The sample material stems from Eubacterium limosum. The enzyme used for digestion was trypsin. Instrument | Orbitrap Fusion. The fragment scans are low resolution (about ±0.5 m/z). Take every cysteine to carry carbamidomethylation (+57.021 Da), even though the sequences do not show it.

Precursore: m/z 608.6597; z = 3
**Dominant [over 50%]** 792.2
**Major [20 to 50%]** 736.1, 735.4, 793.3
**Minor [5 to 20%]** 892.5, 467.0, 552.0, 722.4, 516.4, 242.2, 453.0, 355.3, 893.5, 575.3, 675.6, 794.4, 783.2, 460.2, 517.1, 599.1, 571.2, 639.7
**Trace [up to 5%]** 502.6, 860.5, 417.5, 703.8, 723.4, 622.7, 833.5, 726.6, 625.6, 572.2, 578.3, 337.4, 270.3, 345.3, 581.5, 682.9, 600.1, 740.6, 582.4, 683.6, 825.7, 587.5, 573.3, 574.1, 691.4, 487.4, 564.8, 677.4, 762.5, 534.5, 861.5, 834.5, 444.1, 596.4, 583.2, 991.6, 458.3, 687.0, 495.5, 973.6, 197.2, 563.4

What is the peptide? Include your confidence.
LKLPEDHVVAFDDAVR
Confidence: 99%

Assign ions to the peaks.
y3 (345.3), y4 (460.2), y5 (575.3), y6 (722.4), y8 (892.5), y9 (991.6), y13 2+ (735.4), y14 2+ (792.2), b2 (242.2), b3 (355.3), b5 (581.5), b7 (833.5), b8 2+ (467.0), b9 2+ (516.4), b10 2+ (552.0), b12 2+ (682.9), b13 2+ (740.6), b15 2+ (825.7), b3-H2O (337.4), y6 isotope (723.4), b7 isotope (834.5), y8 isotope (893.5)